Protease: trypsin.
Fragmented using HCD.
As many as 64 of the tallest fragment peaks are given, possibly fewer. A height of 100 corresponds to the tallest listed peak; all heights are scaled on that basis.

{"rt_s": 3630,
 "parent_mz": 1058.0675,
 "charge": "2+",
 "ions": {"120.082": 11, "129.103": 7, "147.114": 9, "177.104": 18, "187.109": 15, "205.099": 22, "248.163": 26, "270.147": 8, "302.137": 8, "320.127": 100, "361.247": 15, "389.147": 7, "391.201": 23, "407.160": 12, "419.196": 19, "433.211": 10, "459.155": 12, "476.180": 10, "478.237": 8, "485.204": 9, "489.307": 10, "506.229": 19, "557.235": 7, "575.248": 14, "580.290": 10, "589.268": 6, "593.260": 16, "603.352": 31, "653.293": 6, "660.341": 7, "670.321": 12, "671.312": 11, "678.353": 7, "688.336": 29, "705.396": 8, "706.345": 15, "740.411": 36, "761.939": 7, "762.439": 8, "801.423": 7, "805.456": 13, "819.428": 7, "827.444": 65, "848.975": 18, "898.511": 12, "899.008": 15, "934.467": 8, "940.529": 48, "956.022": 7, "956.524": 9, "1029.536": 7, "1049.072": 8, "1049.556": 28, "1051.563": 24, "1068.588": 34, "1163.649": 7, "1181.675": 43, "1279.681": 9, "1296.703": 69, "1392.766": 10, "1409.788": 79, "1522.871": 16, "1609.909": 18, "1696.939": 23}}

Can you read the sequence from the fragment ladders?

The precursor at m/z 1058.0675, charge 2+, has a neutral mass of 2114.120 Da.

From the C-terminus, the y series, with water plus one proton (19.018) as its origin:
y1 147.114: +128.096 = K
y2 248.163: +101.049 = T
y3 361.247: +113.084 = L/I
y4 489.307: +128.060 = Q
y5 603.352: +114.045 = N
y6 740.411: +137.059 = H
y7 827.444: +87.033 = S
y8 940.529: +113.085 = L/I
y9 1068.588: +128.059 = Q
y10 1181.675: +113.087 = L/I
y11 1296.703: +115.028 = D
y12 1409.788: +113.085 = L/I
y13 1522.871: +113.083 = L/I
y14 1609.909: +87.038 = S
y15 1696.939: +87.030 = S
From the last y ion to the intact peptide (MH+): 418.19 = a gap of unknown composition

b ladder, starting at 1.007 for a proton, read from the N-terminus:
b2 205.099: +204.092 = maybe F + G; order not shown
b3 320.127: +115.028 = D
b4 419.196: +99.069 = V
b5 506.229: +87.033 = S
b6 593.260: +87.031 = S
b7 706.345: +113.085 = L/I
b8 819.428: +113.083 = L/I
b9 934.467: +115.039 = D

Combined: <gap 204.092>DVSSLLDLQLSHNQLTK. These steps give only the mass of each gap. I and L are not distinguished.

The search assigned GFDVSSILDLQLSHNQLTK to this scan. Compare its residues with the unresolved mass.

204.092 Da is GF, whose residues add up to 204.090.
Whole peptide: calculated 2114.101 Da, measured 2114.120.

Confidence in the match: 0.99
What each peak is: y1 at 147.11; y2 at 248.16; y3 at 361.25; y4 at 489.31; y5 at 603.35; y6 at 740.41; y7 at 827.44; y8 at 940.53; y9 at 1068.59; y10 at 1181.68; y11 at 1296.70; y12 at 1409.79; y12++ at 705.40; y13 at 1522.87; y13++ at 761.94; y14 at 1609.91; y14++ at 805.46; y15 at 1696.94; y15++ at 848.98; y16++ at 898.51; y17++ at 956.02; b2 at 205.10; b3 at 320.13; b4 at 419.20; b5 at 506.23; b6 at 593.26; b7 at 706.35; b8 at 819.43; b9 at 934.47; y1-H2O at 129.10; y9-NH3 at 1051.56; y11-NH3 at 1279.68; y12-NH3 at 1392.77; b6-H2O at 575.25; b7-H2O at 688.34; b8-H2O at 801.42; a2 at 177.10; a4 at 391.20; a5 at 478.24; a7 at 678.35; precursor-NH3++ at 1049.56; internal VS at 187.11; internal DVS at 302.14; immonium F at 120.08; y13++ iso1 at 762.44; y16++ iso1 at 899.01; y17++ iso1 at 956.52